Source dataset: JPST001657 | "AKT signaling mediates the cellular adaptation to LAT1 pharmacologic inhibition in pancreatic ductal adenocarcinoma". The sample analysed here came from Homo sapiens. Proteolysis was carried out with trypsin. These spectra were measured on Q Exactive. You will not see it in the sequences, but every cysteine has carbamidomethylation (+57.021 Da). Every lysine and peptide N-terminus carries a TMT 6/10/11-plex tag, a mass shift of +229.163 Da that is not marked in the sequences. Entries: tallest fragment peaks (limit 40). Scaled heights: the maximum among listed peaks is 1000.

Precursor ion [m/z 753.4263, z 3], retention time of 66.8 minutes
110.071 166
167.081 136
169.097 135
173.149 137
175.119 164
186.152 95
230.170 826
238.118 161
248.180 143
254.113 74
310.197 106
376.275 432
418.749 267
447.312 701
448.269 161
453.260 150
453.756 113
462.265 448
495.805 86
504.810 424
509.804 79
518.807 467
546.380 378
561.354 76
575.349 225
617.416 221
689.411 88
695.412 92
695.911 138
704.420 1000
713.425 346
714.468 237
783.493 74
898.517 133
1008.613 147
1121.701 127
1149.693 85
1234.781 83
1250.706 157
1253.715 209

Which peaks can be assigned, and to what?
110.07 imm(H)
169.10 int(PA)
230.17 cleaved tag
310.20 b3-NH3 2+
376.28 y1
418.75 b5 2+
447.31 y2
453.26 b6-H2O 2+
453.76 b6-NH3 2+
462.27 b6 2+
509.80 b7-H2O 2+
518.81 b7 2+
546.38 y3
575.35 b8 2+
617.42 y4
689.41 b10 2+
714.47 y5
783.49 y6-H3PO4
898.52 y7-H3PO4
1121.70 a8
1149.69 b8

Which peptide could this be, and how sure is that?
RIHAESLLLDS(ph)PAVAK (confidence 0.99)

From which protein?
Oxysterol-binding protein-related protein 3 (OSBPL3, Q9H4L5), residues 400 to 415.

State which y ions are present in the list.
y1, y2, y3, y4 and y5.

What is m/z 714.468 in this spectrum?
Ion: y5. m/z: 714.468. Corresponds to the last 5 residues (PAVAK), charge 1+.